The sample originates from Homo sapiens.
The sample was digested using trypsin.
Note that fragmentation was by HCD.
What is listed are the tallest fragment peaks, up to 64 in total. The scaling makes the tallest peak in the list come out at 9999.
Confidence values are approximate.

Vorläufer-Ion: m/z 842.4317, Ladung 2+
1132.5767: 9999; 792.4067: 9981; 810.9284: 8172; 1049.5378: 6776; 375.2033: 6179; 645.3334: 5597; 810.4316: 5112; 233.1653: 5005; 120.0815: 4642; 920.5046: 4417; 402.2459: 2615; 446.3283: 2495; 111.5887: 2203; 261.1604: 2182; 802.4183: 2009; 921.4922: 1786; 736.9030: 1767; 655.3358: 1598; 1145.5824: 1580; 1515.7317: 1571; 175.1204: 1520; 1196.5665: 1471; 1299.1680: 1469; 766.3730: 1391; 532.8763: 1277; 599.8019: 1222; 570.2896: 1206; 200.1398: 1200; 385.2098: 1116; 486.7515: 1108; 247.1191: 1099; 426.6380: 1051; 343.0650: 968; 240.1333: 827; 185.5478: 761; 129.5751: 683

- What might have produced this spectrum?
  FLNLM[+15.9949]EKFNENLR
Conf.: secure

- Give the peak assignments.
  immonium F	120.0815
y1	175.1204
a2	233.1653
b2	261.1604
b3	375.2033
y3	402.2459
y5	645.3334
y10²⁺	655.3358
y6	792.4067
precursor-CH4SO²⁺	810.4316
precursor-CH4SO²⁺ 13C	810.9284
y7	920.5046
y8	1049.5378
y9-CH4SO	1132.5767
y9	1196.5665

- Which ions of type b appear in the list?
  b2 and b3.

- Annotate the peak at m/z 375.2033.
  That peak, m/z 375.2033, is b3: the first 3 residues (FLN), charge 1+.